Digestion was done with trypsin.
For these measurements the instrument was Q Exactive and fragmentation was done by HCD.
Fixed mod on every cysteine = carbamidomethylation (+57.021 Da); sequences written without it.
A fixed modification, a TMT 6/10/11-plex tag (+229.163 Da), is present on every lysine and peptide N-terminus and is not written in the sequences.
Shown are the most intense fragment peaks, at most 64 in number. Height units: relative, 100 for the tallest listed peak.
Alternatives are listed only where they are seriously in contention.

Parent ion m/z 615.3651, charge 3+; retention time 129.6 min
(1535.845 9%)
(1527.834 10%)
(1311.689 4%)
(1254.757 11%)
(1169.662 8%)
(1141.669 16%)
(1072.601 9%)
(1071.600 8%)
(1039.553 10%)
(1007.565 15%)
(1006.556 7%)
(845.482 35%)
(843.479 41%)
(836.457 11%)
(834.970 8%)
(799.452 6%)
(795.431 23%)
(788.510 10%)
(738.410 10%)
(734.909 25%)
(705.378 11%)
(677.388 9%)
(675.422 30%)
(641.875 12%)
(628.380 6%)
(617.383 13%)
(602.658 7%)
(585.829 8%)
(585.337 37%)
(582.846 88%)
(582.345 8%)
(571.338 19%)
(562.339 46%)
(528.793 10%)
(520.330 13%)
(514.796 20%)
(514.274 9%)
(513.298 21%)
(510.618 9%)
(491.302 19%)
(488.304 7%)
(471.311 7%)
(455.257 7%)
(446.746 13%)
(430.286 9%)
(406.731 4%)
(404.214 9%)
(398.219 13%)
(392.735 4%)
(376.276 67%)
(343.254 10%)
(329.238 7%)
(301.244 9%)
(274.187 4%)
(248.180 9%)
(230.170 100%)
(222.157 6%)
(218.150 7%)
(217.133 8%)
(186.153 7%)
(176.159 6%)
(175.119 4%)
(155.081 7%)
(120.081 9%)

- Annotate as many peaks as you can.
  120.081 → Imm-F
230.170 → whole tag
376.276 → y1
398.219 → b6-17^2
406.731 → b6^2
446.746 → b7-17^2
455.257 → b7^2
491.302 → y2
513.298 → b3-17
528.793 → b8^2
562.339 → y3
585.337 → b9^2
641.875 → b10^2
675.422 → y4
677.388 → b11^2
734.909 → b12^2
738.410 → b5-17
788.510 → y5
795.431 → b6-17
1039.553 → b8-17
1141.669 → a9
1169.662 → b9

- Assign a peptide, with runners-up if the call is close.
  GSRPQGPFLIADK
Probability correct: 0.99

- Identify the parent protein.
  Matrix metalloproteinase-9 (MMP9, P14780), residues 547 to 559.

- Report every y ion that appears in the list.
  y1, y2, y3, y4 and y5.